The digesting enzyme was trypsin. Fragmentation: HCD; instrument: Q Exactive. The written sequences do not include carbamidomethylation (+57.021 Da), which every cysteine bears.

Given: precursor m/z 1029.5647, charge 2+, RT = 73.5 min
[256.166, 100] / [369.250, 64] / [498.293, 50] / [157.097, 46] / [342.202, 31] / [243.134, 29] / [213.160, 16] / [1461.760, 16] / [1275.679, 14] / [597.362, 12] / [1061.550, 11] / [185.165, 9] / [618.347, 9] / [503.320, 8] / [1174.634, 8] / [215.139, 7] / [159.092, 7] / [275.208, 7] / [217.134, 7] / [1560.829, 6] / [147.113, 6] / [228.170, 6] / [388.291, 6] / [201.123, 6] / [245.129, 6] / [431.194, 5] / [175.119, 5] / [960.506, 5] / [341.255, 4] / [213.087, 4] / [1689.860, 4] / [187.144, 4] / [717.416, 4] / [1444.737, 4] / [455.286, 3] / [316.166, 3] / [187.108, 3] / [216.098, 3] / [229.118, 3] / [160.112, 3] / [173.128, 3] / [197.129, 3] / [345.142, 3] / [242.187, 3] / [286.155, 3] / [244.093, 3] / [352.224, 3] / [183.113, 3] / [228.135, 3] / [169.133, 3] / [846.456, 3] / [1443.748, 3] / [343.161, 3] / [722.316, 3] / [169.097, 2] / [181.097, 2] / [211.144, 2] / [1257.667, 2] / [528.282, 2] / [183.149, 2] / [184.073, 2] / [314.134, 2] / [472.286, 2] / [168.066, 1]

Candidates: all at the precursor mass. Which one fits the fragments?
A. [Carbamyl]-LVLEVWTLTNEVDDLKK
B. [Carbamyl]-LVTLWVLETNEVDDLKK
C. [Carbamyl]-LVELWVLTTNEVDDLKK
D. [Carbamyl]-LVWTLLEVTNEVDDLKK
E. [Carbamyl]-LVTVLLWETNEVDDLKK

Answer: A

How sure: high, 90%
Interpreted peaks: y1 147.113, b1 157.097, Imm-W 159.092, int(VL-CO) 185.165, int(TL-CO) 187.144, int(TL-H2O) 197.129, int(EV-CO) 201.123, int(VL) 213.160, int(TL) 215.139, int(TN) 216.098, a2 228.170, int(EV) 229.118, int(LK) 242.187, int(LE) 243.134, int(NE) 244.093, b2 256.166, y2 275.208, int(VW) 286.155, a3 341.255, int(VLE) 342.202, int(NEV) 343.161, int(TNE) 345.142, b3 369.250, y3 388.291, b4 498.293, y4 503.320, int(LEVW) 528.282, b5 597.362, y5 618.347, y6 717.416, y7 846.456, y8 960.506, y9 1061.550, y10 1174.634, y11-H2O 1257.667, y11 1275.679, y12-H2O 1443.748, y12-NH3 1444.737, y12 1461.760, y13 1560.829, y14 1689.860